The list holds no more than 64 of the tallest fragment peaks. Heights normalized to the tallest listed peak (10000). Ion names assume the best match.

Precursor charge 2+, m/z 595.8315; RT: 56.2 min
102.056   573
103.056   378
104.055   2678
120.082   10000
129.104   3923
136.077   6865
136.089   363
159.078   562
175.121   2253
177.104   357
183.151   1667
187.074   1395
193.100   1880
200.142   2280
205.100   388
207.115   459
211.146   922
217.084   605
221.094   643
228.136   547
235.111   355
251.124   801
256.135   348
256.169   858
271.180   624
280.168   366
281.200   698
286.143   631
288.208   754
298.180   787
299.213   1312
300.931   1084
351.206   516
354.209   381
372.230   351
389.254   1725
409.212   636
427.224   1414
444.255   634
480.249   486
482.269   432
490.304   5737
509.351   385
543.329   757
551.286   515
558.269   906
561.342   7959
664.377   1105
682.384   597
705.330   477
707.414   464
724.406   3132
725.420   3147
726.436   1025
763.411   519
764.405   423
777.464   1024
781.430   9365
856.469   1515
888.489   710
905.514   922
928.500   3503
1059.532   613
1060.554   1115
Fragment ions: imm. E 102.056; imm. F 120.082; y1-H2O 129.104; a2 159.078; b2 187.074; b3 286.143; y3 351.206; y8-H2O++ 444.255; y4 480.249; y5 551.286; y6 664.377; y7 777.464; y8-NH3 888.489; y8 905.514
Assignment: DAVQILAEGFK (prob. 0.99)
Theoretical neutral mass: 1189.6343 Da
Precursor mass error: +11.9 ppm
Matched intensity: 23%
Bond coverage: 7 of 10
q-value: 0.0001
Measured neutral mass: 1189.648 Da
Apparently also in the isolation window: AKVPLSEMFGYATTLR [z=3] - y1 175.121; b2 200.142; y2 288.208; b3 299.213; y3 389.254; y4 490.304; b5 509.351; y5 561.342; y6 724.406; y7 781.430; b8 856.469; y8 928.500; b10 1060.554

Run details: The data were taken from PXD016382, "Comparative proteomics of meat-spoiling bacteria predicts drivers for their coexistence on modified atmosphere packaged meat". Experimental condition: material: bacterial cells; medium: meat simulation medium; time: exponential growth phase. Protease for the digest: trypsin. Spectra were recorded on Q Exactive HF-X using HCD fragmentation.